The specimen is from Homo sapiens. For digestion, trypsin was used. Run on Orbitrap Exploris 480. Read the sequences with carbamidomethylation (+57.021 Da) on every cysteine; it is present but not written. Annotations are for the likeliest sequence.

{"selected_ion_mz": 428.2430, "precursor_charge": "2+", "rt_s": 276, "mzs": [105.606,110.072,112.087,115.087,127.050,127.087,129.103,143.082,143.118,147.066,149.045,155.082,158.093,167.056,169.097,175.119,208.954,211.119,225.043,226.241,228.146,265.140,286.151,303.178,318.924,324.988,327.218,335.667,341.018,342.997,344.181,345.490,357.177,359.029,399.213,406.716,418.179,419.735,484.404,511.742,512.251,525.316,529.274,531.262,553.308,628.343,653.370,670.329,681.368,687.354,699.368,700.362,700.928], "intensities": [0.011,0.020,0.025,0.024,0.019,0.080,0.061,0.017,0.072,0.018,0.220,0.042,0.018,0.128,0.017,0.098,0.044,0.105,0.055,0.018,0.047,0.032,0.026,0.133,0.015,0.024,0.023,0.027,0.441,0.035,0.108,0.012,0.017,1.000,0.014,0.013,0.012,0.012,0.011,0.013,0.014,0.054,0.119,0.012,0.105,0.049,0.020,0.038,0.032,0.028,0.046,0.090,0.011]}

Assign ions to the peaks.
175.119 [y1 +R], 303.178 [y2 +Q], 529.274 [y4 +PE], 265.140 [y4++], 628.343 [y5 +V], 228.146 [b2 +AR], 327.218 [b3 +V], 553.308 [b5 +PE], 681.368 [b6 +Q], 158.093 [y1-NH3], 286.151 [y2-NH3], 512.251 [y4-NH3], 211.119 [b2-NH3], 525.316 [a5], 653.370 [a6], 419.735 [parent-NH3++], 112.087 [R-NH3 immonium]

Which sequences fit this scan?
ARVPEQR (prob. 90%)

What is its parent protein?
Transforming growth factor beta-2 proprotein (TGFB2, P61812), residues 159 to 165.